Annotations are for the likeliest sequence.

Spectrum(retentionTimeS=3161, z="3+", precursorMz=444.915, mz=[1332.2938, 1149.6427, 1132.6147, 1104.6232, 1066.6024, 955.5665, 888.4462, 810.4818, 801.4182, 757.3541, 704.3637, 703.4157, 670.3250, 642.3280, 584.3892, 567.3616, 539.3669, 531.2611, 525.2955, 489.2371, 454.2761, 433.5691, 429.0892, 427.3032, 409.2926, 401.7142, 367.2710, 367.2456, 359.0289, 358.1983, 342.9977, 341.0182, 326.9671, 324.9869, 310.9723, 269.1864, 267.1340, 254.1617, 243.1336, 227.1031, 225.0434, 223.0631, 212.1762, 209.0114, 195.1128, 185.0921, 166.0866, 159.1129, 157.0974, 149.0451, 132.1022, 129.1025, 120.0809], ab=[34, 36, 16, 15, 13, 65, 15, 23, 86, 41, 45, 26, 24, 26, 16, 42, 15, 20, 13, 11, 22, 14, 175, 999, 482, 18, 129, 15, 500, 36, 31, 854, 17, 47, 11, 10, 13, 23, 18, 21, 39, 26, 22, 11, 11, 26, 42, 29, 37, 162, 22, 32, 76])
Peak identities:
| m/z | ion |
|---|---|
| 120.0809 | imm(F) |
| 166.0866 | y1 |
| 254.1617 | b2 |
| 267.1340 | y2 |
| 367.2456 | b3 |
| 454.2761 | b4 |
| 525.2955 | b9-NH3 2+ |
| 539.3669 | a5 |
| 567.3616 | b5 |
| 810.4818 | b7 |
| 1066.6024 | b9 |
| 1149.6427 | b10-H2O |
Top candidate: RPLSLKDQQTF (high)
Chemical formula: C59H97N17O18; Monoisotopic mass: 1331.7197 Da; Matched intensity: 7%; Bond coverage: 7 of 10; Precursor neutral mass: 1331.723 Da
Probably co-isolated: SPSKMPEI (2+), giving y1 132.1022, b2 185.0921, y3 358.1983, y4 489.2371, b5 531.2611, y6 704.3637, b7 757.3541, y7 801.4182

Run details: The sample analysed here came from Homo sapiens. Experimental condition: material: primary tumor tissue (colon); clinical group: gastrointestinal stromal tumor; extract: HLA class I peptides (W6/32 immunoprecipitation). Undigested sample; no protease applied. Data acquired on Orbitrap Ascend.